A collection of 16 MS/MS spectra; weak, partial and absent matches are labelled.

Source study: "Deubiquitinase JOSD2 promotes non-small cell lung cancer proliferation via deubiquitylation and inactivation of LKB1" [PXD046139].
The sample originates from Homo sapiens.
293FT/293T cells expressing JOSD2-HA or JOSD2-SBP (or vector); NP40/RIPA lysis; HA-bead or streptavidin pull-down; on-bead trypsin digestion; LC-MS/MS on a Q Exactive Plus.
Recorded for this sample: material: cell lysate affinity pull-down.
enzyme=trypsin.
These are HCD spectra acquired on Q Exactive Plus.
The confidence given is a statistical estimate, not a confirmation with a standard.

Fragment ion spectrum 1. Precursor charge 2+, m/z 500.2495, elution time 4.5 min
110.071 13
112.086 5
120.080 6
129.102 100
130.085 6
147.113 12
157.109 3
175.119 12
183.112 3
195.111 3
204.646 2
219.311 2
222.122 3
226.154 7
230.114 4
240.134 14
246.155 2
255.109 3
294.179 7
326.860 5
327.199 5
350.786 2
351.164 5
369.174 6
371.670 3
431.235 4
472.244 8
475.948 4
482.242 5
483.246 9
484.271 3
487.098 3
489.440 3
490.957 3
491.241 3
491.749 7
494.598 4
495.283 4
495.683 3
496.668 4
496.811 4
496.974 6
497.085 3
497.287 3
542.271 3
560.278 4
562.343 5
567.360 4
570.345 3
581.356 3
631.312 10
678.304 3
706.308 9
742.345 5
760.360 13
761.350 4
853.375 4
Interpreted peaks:
m/z 147.11: y1+
m/z 294.18: y2+
m/z 431.24: y3+
m/z 560.28: y4+
m/z 631.31: y5+
m/z 760.36: y6+
m/z 240.13: b2+
m/z 369.17: b3+
m/z 706.31: b6+
m/z 853.38: b7+
m/z 129.10: y1-H2O+
m/z 130.09: y1-NH3+
m/z 542.27: y4-H2O+
m/z 742.35: y6-H2O+
m/z 371.67: y6-H2O++
m/z 222.12: b2-H2O+
m/z 351.16: b3-H2O+
m/z 491.24: p-H2O++
m/z 110.07: immonium H
m/z 120.08: immonium F
Candidates:
1. [-18.0106]-EKEAEHFK - leaning, 70%

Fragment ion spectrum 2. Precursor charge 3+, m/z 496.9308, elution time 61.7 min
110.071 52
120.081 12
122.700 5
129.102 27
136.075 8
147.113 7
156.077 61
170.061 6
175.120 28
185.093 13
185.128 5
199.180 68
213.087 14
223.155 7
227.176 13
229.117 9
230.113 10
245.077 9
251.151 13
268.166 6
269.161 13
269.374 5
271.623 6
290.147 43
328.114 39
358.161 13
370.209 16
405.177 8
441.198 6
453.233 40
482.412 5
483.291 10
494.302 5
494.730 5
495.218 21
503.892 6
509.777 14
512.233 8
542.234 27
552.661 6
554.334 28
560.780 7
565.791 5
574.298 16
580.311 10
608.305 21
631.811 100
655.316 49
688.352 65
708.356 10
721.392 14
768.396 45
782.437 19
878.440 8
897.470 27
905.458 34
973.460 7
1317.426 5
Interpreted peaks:
m/z 175.12: y1+
m/z 290.15: y2+
m/z 405.18: y3+
m/z 542.23: y4+
m/z 271.62: y4++
m/z 655.32: y5+
m/z 768.40: y6+
m/z 905.46: y7+
m/z 453.23: y7++
m/z 509.78: y8++
m/z 574.30: y9++
m/z 631.81: y10++
m/z 688.35: y11++
m/z 227.18: b2+
m/z 721.39: b6+
m/z 565.79: y9-NH3++
m/z 199.18: a2+
m/z 223.16: int IH-CO
m/z 229.12: int LD
m/z 245.08: int DE
m/z 251.15: int IH
m/z 358.16: int LDE
m/z 495.22: int DEIH
m/z 110.07: immonium H
Candidates:
1. ILDEIHLLHDDR - confident, 99%
Modified residues: none; From protein: U5 small nuclear ribonucleoprotein 200 kDa helicase (SNRNP200, O75643); Protein's organism: Homo sapiens; Cleavage: one end was not made by the enzyme; Order not fixed by the main ion series: none

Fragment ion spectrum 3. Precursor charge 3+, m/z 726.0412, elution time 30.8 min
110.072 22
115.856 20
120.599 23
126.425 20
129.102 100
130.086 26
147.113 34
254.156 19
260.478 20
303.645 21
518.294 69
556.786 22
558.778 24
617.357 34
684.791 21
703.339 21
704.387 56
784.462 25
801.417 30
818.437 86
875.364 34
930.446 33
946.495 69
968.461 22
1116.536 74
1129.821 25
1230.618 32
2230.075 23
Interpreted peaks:
m/z 147.11: y1+
m/z 518.29: y5+
m/z 617.36: y6+
m/z 704.39: y7+
m/z 818.44: y8+
m/z 946.50: y9+
m/z 784.46: b8+
m/z 1116.54: b11+
m/z 558.78: b11++
m/z 129.10: y1-H2O+
m/z 130.09: y1-NH3+
m/z 801.42: y8-NH3+
Candidates:
1. KLPTSASVGC[+57.0215]DIQNSVGSNIK at M+1 - fairly confident, 90%
Modified residues: carbamidomethylation on C10; From protein: Zinc finger protein 644 (ZNF644, Q9H582); Protein's organism: Homo sapiens; Order not fixed by the main ion series: K1-V8, G9-D11, G17-I20

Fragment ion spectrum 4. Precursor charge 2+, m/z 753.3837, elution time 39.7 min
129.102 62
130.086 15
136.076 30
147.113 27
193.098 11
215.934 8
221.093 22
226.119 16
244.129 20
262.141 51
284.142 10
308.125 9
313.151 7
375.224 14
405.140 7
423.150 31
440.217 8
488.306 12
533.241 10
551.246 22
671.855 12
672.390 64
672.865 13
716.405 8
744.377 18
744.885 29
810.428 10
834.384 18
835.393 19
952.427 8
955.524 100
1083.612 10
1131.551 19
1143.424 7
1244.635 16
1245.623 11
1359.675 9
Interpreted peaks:
m/z 147.11: y1+
m/z 262.14: y2+
m/z 375.22: y3+
m/z 488.31: y4+
m/z 672.39: y6+
m/z 955.52: y8+
m/z 1083.61: y9+
m/z 671.86: y12++
m/z 221.09: b2+
m/z 308.13: b3+
m/z 423.15: b4+
m/z 551.25: b5+
m/z 834.38: b7+
m/z 1131.55: b10+
m/z 1244.64: b11+
m/z 1359.68: b12+
m/z 129.10: y1-H2O+
m/z 130.09: y1-NH3+
m/z 244.13: y2-H2O+
m/z 405.14: b4-H2O+
m/z 533.24: b5-H2O+
m/z 193.10: a2+
m/z 744.38: p-H2O++
m/z 744.89: p-NH3++
m/z 284.14: int PW
m/z 136.08: immonium Y
m/z 835.39: b7+ M+1
Candidates:
1. YGSDKPWPSLLDK - confident, 99%
Modified residues: none; From protein: NF-kappa-B-activating protein (NKAP, Q8N5F7); Protein's organism: Homo sapiens; Cleavage: one end was not made by the enzyme; Order not fixed by the main ion series: P6-W7, P8-S9

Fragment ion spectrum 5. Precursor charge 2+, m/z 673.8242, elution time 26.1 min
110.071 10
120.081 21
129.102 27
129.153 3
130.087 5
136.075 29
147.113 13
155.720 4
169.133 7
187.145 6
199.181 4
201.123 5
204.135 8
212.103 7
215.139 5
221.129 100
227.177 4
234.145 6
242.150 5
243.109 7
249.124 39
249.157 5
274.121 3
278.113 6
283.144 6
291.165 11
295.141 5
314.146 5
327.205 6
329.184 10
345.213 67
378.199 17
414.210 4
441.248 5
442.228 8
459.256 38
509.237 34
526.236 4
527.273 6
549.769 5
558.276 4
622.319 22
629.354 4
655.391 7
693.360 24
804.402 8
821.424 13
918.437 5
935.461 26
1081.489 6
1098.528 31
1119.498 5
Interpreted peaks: no assignments
Candidates: unidentified

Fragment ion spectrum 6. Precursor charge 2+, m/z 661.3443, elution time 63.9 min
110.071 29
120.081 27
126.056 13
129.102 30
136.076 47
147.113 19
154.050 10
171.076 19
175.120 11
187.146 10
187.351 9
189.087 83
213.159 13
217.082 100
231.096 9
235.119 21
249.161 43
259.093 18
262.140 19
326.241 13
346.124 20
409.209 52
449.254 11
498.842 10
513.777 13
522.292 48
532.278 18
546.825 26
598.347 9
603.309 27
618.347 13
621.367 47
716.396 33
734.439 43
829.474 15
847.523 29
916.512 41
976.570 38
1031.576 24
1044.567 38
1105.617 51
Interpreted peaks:
m/z 147.11: y1+
m/z 262.14: y2+
m/z 409.21: y3+
m/z 522.29: y4+
m/z 621.37: y5+
m/z 734.44: y6+
m/z 847.52: y7+
m/z 976.57: y8+
m/z 1105.62: y9+
m/z 217.08: b2+
m/z 346.12: b3+
m/z 129.10: y1-H2O+
m/z 189.09: a2+
m/z 213.16: int LV
m/z 231.10: int EE-CO
m/z 259.09: int EE
m/z 326.24: int LLV
m/z 120.08: immonium F
Candidates:
1. SEEELLVIFN[+0.9840]K - confident, 99%
Modified residues: deamidation on N10; From protein: Cell growth-regulating nucleolar protein (LYAR, Q9NX58); Protein's organism: Homo sapiens; Order not fixed by the main ion series: S1-E2

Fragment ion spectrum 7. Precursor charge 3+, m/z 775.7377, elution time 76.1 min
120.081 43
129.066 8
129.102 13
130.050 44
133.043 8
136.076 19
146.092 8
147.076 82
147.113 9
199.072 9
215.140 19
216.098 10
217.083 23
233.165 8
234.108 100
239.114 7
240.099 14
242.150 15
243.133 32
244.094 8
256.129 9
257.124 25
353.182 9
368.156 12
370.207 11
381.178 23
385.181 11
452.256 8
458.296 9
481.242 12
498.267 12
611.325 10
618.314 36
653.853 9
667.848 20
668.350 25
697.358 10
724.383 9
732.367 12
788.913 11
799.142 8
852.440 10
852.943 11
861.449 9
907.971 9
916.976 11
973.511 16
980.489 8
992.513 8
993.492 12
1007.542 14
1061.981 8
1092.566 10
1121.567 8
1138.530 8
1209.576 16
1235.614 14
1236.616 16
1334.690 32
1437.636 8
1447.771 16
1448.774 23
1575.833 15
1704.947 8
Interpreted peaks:
m/z 147.08: y1+
m/z 234.11: y2+
m/z 381.18: y3+
m/z 243.13: b2+
m/z 1007.54: b9+
m/z 1121.57: b10+
m/z 1235.61: b11+
m/z 618.31: b11++
m/z 1334.69: b12+
m/z 667.85: b12++
m/z 1447.77: b13+
m/z 724.38: b13++
m/z 1575.83: b14+
m/z 852.44: b15++
m/z 129.07: y1-H2O+
m/z 130.05: y1-NH3+
m/z 216.10: y2-H2O+
m/z 217.08: y2-NH3+
m/z 732.37: y6-H2O+
m/z 973.51: y8-H2O+
m/z 861.45: y15-NH3++
m/z 668.35: b6-H2O+
m/z 907.97: b16-NH3++
m/z 215.14: a2+
m/z 242.15: int LQ
m/z 257.12: int QQ
m/z 370.21: int LQQ
m/z 385.18: int QQQ
m/z 498.27: int LQQQ
m/z 120.08: immonium F
m/z 133.04: immonium C(cam)
m/z 852.94: b15++ M+1
m/z 1236.62: b11+ M+1
m/z 1448.77: b13+ M+1
Candidates:
1. LELC[+57.0215]AVHALNNVLQQQLFSQ - confident, 99%
Modified residues: carbamidomethylation on C4; From protein: Josephin-2 (JOSD2, Q8TAC2); Protein's organism: Homo sapiens; Cleavage: one end was not made by the enzyme; Order not fixed by the main ion series: L1-E2, L3-L9, Q16-L17

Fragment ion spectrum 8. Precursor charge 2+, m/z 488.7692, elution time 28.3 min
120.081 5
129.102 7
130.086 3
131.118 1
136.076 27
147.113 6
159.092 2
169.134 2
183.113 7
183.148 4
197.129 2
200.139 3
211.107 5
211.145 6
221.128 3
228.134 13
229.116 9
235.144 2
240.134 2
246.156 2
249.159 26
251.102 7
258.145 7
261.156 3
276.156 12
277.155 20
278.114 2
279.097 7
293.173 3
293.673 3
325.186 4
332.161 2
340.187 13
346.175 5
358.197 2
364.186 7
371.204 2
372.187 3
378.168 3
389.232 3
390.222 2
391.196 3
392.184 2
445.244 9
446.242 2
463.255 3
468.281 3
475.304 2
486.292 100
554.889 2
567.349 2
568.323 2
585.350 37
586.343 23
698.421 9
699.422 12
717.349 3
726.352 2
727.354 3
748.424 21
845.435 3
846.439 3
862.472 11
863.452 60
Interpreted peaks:
m/z 147.11: y1+
m/z 276.16: y2+
m/z 486.29: y4+
m/z 748.42: y6+
m/z 863.45: y7+
m/z 229.12: b2+
m/z 392.18: b3+
m/z 129.10: y1-H2O+
m/z 130.09: y1-NH3+
m/z 258.15: y2-H2O+
m/z 468.28: y4-H2O+
m/z 567.35: y5-H2O+
m/z 845.44: y7-H2O+
m/z 211.11: b2-H2O+
m/z 364.19: a3+
m/z 169.13: int VP-CO
m/z 183.15: int PL-CO
m/z 197.13: int VP
m/z 211.15: int PL
m/z 251.10: int N[+0.9840]Y-CO
m/z 279.10: int N[+0.9840]Y
m/z 340.19: int PLE
m/z 378.17: int N[+0.9840]YV
m/z 136.08: immonium Y
Candidates:
1. LN[+0.9840]YVPLEK - fairly confident, 90%
2. LNYVPLEK at M+1 - doubtful, 5%
Either deamidation, or the instrument picked a heavier isotope.
Modified residues: deamidation on N2; From protein: Probable ATP-dependent RNA helicase DDX46 (DDX46, Q7L014); Protein's organism: Homo sapiens; Order not fixed by the main ion series: P5-L6

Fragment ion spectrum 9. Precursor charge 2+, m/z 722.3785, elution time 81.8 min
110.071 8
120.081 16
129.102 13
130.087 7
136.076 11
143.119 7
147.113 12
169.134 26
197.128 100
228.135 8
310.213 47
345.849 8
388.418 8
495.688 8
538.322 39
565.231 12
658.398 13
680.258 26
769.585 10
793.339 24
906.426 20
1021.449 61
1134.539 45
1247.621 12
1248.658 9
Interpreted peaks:
m/z 147.11: y1+
m/z 565.23: y4+
m/z 680.26: y5+
m/z 793.34: y6+
m/z 906.43: y7+
m/z 1021.45: y8+
m/z 1134.54: y9+
m/z 1247.62: y10+
m/z 197.13: b2+
m/z 310.21: b3+
m/z 538.32: b5+
m/z 129.10: y1-H2O+
m/z 130.09: y1-NH3+
m/z 169.13: a2+
Candidates:
1. [+26.0157]-LGILDLLDEEC[+57.0215]K - fairly confident, 90%
Modified residues: an acetaldehyde adduct on the N-terminus and carbamidomethylation on C11; Order not fixed by the main ion series: L1-G2, E9-C11

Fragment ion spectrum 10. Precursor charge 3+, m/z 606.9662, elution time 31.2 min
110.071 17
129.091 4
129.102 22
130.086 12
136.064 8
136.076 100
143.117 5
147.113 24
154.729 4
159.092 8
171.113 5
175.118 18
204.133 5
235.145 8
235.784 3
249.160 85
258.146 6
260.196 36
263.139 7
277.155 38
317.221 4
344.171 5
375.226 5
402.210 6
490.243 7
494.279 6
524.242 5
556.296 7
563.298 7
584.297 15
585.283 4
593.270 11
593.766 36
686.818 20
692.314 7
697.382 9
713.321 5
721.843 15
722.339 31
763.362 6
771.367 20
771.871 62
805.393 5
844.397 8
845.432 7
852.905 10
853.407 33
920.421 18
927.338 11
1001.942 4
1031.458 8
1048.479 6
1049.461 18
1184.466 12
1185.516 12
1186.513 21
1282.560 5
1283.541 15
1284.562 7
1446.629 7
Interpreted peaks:
m/z 147.11: y1+
m/z 260.20: y2+
m/z 375.23: y3+
m/z 490.24: y4+
m/z 692.31: y6+
m/z 805.39: y7+
m/z 920.42: y8+
m/z 1049.46: y9+
m/z 1186.51: y10+
m/z 593.77: y10++
m/z 686.82: y12++
m/z 722.34: y13++
m/z 771.87: y14++
m/z 853.41: y15++
m/z 277.16: b2+
m/z 129.10: y1-H2O+
m/z 130.09: y1-NH3+
m/z 1031.46: y9-H2O+
m/z 713.32: y13-H2O++
m/z 763.36: y14-NH3++
m/z 844.40: y15-H2O++
m/z 249.16: a2+
m/z 143.12: int VA-CO
m/z 171.11: int VA
m/z 235.15: int YV-CO
m/z 258.15: int VAS
m/z 263.14: int YV
m/z 110.07: immonium H
m/z 136.08: immonium Y
Candidates:
1. IYVASVHQ[+0.9840]DLSDDDIK - confident, 98%
Modified residues: deamidation on Q8; From protein: Poly(U)-binding-splicing factor PUF60 (PUF60, Q9UHX1); Protein's organism: Homo sapiens; Order not fixed by the main ion series: S5-V6, S11-D12

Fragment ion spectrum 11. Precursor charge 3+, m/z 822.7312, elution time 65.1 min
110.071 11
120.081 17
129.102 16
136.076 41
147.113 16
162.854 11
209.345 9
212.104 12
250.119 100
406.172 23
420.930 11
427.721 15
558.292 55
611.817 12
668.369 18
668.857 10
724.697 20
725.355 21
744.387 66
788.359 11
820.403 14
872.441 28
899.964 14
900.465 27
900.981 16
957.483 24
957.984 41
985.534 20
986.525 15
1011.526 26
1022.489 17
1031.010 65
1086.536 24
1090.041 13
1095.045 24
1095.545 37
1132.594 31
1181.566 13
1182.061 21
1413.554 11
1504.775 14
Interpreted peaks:
m/z 147.11: y1+
m/z 558.29: y4+
m/z 899.96: y14++
m/z 957.48: y15++
m/z 1031.01: y16++
m/z 1095.05: y17++
m/z 406.17: b3+
m/z 1181.57: b9+
m/z 129.10: y1-H2O+
m/z 1022.49: y16-NH3++
m/z 1086.54: y17-NH3++
m/z 250.12: a2+
m/z 110.07: immonium H
m/z 120.08: immonium F
m/z 136.08: immonium Y
m/z 900.47: y14++ M+1
m/z 957.98: y15++ M+1
m/z 1095.55: y17++ M+1
Candidates:
1. NYQFDFLRPQHSLFN[+0.9840]YFTK - leaning, 80%
2. NYQFDFLRPQ[+0.9840]HSLFNYFTK - doubtful, 5%
Same sequence; the site is what is uncertain.
From protein: Splicing factor 3A subunit 1 (SF3A1, Q15459); Protein's organism: Homo sapiens

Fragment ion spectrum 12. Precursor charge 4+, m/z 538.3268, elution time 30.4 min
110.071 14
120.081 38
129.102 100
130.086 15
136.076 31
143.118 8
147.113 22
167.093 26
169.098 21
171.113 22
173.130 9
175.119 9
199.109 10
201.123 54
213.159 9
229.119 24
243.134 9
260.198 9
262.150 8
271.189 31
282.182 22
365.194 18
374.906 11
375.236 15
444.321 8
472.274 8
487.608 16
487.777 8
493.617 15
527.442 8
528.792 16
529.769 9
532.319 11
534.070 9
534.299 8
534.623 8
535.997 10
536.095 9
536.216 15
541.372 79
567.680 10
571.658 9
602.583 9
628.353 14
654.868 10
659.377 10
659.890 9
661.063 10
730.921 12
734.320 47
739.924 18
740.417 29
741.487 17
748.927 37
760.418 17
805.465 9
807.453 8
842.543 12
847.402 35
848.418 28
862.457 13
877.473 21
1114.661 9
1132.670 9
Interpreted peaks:
m/z 147.11: y1+
m/z 260.20: y2+
m/z 444.32: y4+
m/z 541.37: y5+
m/z 271.19: y5++
m/z 741.49: y7+
m/z 842.54: y8+
m/z 171.11: b2+
m/z 365.19: b3+
m/z 748.93: b14++
m/z 805.47: b15++
m/z 129.10: y1-H2O+
m/z 130.09: y1-NH3+
m/z 1132.67: b10-H2O+
m/z 739.92: b14-H2O++
m/z 143.12: a2+
m/z 534.07: p-NH3++++
m/z 282.18: int IPA
m/z 110.07: immonium H
Candidates:
1. VAH[+57.0215]PIRPKPPSATSIPAILK - doubtful, 35%

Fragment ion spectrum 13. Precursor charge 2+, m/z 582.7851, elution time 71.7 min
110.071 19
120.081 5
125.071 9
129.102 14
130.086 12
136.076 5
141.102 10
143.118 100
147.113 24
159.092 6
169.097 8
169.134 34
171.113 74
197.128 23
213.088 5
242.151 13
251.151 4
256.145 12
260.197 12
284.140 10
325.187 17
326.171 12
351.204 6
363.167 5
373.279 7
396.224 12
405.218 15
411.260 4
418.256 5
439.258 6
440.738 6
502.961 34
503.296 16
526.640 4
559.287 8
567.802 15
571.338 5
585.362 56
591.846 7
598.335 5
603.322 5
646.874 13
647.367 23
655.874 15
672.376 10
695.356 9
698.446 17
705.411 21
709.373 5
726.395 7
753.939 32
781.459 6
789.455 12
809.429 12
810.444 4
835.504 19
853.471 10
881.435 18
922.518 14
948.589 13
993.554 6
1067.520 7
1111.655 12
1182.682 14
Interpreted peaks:
m/z 147.11: y1+
m/z 351.20: y3+
m/z 695.36: y6+
m/z 881.44: y7+
m/z 1067.52: y8+
m/z 284.14: b2+
m/z 129.10: y1-H2O+
m/z 130.09: y1-NH3+
m/z 256.15: a2+
m/z 120.08: immonium F
m/z 159.09: immonium W
Candidates:
1. PWWTGWFGK - fairly confident, 85%
Modified residues: none; Order not fixed by the main ion series: T4-W6, F7-G8

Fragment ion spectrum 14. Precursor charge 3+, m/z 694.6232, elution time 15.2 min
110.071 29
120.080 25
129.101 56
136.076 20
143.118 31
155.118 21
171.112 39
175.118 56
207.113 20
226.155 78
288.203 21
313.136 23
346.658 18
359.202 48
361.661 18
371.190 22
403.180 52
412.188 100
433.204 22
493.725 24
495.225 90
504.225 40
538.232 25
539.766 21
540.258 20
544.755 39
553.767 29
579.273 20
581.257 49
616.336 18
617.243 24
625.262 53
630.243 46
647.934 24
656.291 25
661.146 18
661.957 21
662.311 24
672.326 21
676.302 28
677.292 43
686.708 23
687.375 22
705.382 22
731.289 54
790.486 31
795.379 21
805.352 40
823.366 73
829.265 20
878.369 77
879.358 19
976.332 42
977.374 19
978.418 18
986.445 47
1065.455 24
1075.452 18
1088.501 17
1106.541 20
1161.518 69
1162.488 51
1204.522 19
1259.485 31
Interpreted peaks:
m/z 175.12: y1+
m/z 433.20: y3+
m/z 829.27: y6+
m/z 976.33: y7+
m/z 1259.49: y10+
m/z 630.24: y10++
m/z 538.23: b4+
m/z 625.26: b5+
m/z 313.14: b5++
m/z 361.66: b6++
m/z 823.37: b7+
m/z 412.19: b7++
m/z 504.23: b9++
m/z 553.77: b10++
m/z 617.24: y5-H3PO4+
m/z 731.29: y6-H3PO4+
m/z 878.37: y7-H3PO4+
m/z 1161.52: y10-H3PO4+
m/z 581.26: y10-H3PO4++
m/z 805.35: b7-H2O+
m/z 403.18: b7-H2O++
m/z 495.23: b9-H2O++
m/z 1088.50: b10-H2O+
m/z 544.76: b10-H2O++
m/z 661.96: p-H3PO4+++
m/z 110.07: immonium H
m/z 120.08: immonium F
Candidates:
1. ERDHSPTPSVFNS[+79.9663]DEER - fairly confident, 90%
Modified residues: phosphorylation on S13; From protein: Pre-mRNA 3'-end-processing factor FIP1 (FIP1L1, Q6UN15); Protein's organism: Homo sapiens; Order not fixed by the main ion series: E1-H4, P8-S9, N12-D14

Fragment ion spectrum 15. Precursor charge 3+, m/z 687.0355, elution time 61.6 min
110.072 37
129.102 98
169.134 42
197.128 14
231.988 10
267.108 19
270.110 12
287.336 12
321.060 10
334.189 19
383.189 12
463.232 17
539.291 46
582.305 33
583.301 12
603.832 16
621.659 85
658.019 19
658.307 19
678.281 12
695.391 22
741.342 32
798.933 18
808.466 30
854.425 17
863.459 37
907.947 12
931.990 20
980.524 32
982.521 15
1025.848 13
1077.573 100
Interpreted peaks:
m/z 582.31: y4+
m/z 695.39: y5+
m/z 808.47: y6+
m/z 980.52: y8+
m/z 1077.57: y9+
m/z 539.29: y9++
m/z 798.93: y13++
m/z 863.46: y14++
m/z 931.99: y15++
m/z 621.66: y15+++
m/z 197.13: b2+
m/z 334.19: b3+
m/z 463.23: b4+
m/z 741.34: b6+
m/z 854.43: b7+
m/z 982.52: b8+
m/z 169.13: a2+
m/z 267.11: int HE
m/z 270.11: int PGD
m/z 110.07: immonium H
Candidates:
1. PVHEFMLKPGDLLYFPR - confident, 99%
Modified residues: none; From protein: Ribosomal oxygenase 2 (RIOX2, Q8IUF8); Protein's organism: Homo sapiens; Order not fixed by the main ion series: P1-V2, F5-M6, G10-D11, Y14-R17

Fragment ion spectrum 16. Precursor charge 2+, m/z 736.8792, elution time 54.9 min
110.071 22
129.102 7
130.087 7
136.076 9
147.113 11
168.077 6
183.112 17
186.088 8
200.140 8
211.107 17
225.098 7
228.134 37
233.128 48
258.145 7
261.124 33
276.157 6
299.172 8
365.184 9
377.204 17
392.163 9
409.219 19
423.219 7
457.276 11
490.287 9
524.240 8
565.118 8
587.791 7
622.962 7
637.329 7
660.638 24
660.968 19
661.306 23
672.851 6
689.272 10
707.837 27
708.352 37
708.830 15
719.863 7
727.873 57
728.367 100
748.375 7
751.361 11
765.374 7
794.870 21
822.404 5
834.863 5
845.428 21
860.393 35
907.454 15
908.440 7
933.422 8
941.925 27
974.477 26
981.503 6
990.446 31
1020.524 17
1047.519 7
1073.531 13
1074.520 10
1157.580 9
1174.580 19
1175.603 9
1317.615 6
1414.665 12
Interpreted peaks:
m/z 409.22: y3+
m/z 524.24: y4+
m/z 637.33: y5+
m/z 845.43: y7+
m/z 423.22: y7++
m/z 974.48: y8+
m/z 1073.53: y9+
m/z 1174.58: y10+
m/z 587.79: y10++
m/z 672.85: y12++
m/z 186.09: b2+
m/z 299.17: b3+
m/z 765.37: b7+
m/z 1157.58: y10-NH3+
m/z 168.08: b2-H2O+
m/z 748.38: b7-NH3+
m/z 1047.52: b10-NH3+
m/z 727.87: p-H2O++
m/z 728.37: p-NH3++
m/z 110.07: immonium H
Candidates:
1. QGLTVEHAIDSFR - confident, 99%
Modified residues: none; From protein: U4/U6.U5 tri-snRNP-associated protein 1 (SART1, O43290); Protein's organism: Homo sapiens; Cleavage: one end was not made by the enzyme; Order not fixed by the main ion series: S11-R13